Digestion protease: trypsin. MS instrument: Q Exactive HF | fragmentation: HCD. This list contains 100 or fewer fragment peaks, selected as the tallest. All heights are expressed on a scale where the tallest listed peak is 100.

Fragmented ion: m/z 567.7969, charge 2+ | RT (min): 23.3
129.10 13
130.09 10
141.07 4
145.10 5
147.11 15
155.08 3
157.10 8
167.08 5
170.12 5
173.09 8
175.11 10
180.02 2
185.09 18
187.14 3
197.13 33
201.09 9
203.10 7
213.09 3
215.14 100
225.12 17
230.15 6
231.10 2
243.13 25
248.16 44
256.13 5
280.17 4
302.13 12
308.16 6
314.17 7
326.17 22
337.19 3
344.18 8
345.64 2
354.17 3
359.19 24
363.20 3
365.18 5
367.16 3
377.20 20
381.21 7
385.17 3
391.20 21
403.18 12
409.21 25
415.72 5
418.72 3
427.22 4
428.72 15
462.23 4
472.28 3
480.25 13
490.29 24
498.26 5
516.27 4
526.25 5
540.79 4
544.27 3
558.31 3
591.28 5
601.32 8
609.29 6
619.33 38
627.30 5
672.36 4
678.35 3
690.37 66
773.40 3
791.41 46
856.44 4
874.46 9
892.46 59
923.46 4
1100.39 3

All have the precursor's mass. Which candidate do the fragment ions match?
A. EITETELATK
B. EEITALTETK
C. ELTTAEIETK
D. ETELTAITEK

Candidate C.

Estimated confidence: 0.99
What each peak is: [(129.10, "y1-H2O"), (130.09, "y1-NH3"), (145.10, "int(TA-CO)"), (147.11, "y1"), (155.08, "int(TA-H2O)"), (173.09, "int(TA)"), (175.11, "int(TT-CO)"), (185.09, "int(TT-H2O)"), (201.09, "int(AE)"), (203.10, "int(TT)"), (213.09, "int(ET-H2O)"), (215.14, "a2"), (225.12, "b2-H2O"), (230.15, "y2-H2O"), (231.10, "int(ET)"), (243.13, "b2"), (248.16, "y2"), (302.13, "int(TAE)"), (314.17, "int(AEI)"), (326.17, "b3-H2O"), (344.18, "b3"), (359.19, "y3-H2O"), (377.20, "y3"), (403.18, "int(TTAE)"), (427.22, "b4-H2O"), (472.28, "y4-H2O"), (490.29, "y4"), (498.26, "b5-H2O"), (516.27, "b5"), (601.32, "y5-H2O"), (619.33, "y5"), (627.30, "b6-H2O"), (690.37, "y6"), (773.40, "y7-H2O"), (791.41, "y7"), (874.46, "y8-H2O"), (892.46, "y8")]